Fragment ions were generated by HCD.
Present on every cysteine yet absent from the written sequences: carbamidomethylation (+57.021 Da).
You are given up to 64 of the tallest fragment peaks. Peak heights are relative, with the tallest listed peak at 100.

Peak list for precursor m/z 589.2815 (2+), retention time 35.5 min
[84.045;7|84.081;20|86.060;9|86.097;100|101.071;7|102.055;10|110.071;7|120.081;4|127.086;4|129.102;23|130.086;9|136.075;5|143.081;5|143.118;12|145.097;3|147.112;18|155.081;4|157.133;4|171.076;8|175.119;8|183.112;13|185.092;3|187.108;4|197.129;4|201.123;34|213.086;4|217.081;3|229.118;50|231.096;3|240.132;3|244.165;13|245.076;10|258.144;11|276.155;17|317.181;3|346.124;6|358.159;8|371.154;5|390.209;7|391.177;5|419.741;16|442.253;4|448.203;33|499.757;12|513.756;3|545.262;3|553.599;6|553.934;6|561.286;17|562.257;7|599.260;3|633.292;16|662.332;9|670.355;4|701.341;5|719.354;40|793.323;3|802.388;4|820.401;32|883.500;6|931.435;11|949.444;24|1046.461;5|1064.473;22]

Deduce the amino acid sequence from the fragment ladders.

The 2+ precursor ion, m/z 589.2815, has neutral mass 1176.548 Da.

Beginning at water plus a proton (19.018), read the y ions from the C-terminus:
y1 147.112: +128.094 = K
y2 276.155: +129.043 = E
y3 391.177: +115.022 = D
y4 448.203: +57.026 = G
y5 561.286: +113.083 = L/I
y6 662.332: +101.046 = T
y7 719.354: +57.022 = G
y8 820.401: +101.047 = T
y9 949.444: +129.043 = E
y10 1064.473: +115.029 = a gap consistent with D
Final y -> MH+: 113.08 = L/I

The b series is read from the N-terminus and starts from a proton (1.007):
b2 229.118: +228.111 = a gap, perhaps D + L/I, or E + V, or M + P
b3 358.159: +129.041 = E

So far the sequence reads L<gap 115.029>ETGTLGDEK, with masses in place of the unread parts. Each L may be isoleucine.

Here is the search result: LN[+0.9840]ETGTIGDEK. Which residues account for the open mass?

Gap 115.029 -> N[+0.9840] (115.027)
The whole peptide comes to 1176.551 Da, against 1176.548 measured.

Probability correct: 99%
Annotation:
84.05 imm. E-H2O
84.08 imm. K-NH3
86.10 imm. L/I
102.06 imm. E
129.10 y1-H2O
130.09 y1-NH3
147.11 y1
201.12 a2
213.09 int. ET-H2O
217.08 int. N[+0.9840]E-CO
229.12 b2
231.10 int. ET
245.08 int. N[+0.9840]E
258.14 y2-H2O
276.16 y2
346.12 int. N[+0.9840]ET
358.16 b3
391.18 y3
448.20 y4
561.29 y5
599.26 b6-H2O
662.33 y6
701.34 y7-H2O
719.35 y7
802.39 y8-H2O
820.40 y8
931.44 y9-H2O
949.44 y9
1046.46 y10-H2O
1064.47 y10